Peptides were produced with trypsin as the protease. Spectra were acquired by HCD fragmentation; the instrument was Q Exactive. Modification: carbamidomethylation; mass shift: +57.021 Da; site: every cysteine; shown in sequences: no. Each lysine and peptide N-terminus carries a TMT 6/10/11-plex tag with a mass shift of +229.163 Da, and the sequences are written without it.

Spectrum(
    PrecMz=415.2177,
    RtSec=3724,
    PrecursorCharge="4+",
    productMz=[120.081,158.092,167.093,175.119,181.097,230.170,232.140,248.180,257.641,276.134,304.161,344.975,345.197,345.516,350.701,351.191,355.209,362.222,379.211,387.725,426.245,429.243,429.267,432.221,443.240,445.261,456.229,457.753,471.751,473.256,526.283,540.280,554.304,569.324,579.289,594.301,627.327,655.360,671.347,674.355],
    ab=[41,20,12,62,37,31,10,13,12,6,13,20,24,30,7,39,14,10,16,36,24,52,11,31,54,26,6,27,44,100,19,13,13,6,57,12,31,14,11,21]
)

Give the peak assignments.
imm. F 120.081, y1-17 158.092, y1 175.119, cleaved tag 230.170, y2 304.161, b4^2 350.701, b5^2 379.211, y3 432.221, b6^2 443.240, b7^2 471.751, b8^2 540.280, b3-17 569.324, y4 579.289

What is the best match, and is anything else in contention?
REANGQGHFQER
Estimated confidence: strong

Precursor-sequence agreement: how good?
The expected m/z is 415.2144, making the error +8.0 ppm.

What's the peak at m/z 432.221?
The peak at m/z 432.221 is the ion y3, which here means the last 3 residues (QER), charge 1+.